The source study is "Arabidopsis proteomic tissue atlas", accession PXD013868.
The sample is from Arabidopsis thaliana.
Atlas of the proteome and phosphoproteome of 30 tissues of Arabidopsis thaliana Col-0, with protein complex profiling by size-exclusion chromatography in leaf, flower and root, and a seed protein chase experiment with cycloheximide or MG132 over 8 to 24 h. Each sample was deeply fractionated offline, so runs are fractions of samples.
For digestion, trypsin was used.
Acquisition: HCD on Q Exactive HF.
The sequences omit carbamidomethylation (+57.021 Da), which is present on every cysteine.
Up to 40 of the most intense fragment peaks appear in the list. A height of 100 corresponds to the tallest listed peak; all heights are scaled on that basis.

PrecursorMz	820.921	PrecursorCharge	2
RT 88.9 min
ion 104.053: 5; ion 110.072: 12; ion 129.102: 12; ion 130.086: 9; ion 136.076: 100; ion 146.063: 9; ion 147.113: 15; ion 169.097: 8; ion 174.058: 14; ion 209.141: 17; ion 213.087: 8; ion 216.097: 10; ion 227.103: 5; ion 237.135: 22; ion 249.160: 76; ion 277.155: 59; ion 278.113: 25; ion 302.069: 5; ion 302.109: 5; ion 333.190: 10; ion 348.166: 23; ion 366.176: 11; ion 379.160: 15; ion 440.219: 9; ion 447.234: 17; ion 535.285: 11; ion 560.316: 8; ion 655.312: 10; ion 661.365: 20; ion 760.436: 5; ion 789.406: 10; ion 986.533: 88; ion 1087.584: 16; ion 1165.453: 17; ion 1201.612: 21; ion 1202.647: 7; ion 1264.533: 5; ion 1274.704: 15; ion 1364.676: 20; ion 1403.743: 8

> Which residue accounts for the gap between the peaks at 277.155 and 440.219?
The match is tyrosine (Y): gap 163.064, residue mass 163.063.

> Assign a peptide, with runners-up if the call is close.
* YLYNTPEVTLNWK | 0.99

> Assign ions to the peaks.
{"y1+": 147.113, "y2+": 333.190, "y3+": 447.234, "y4+": 560.316, "y5+": 661.365, "y6+": 760.436, "y8+": 986.533, "y9+": 1087.584, "y10+": 1201.612, "y11+": 1364.676, "b2+": 277.155, "b3+": 440.219, "b5+": 655.312, "y1-H2O+": 129.102, "y1-NH3+": 130.086, "y9-H2O++": 535.285, "a2+": 249.160, "int NT": 216.097, "int PE": 227.103, "int YN": 278.113, "int YNT": 379.160, "immonium Y": 136.076}

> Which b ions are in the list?
b2, b3 and b5.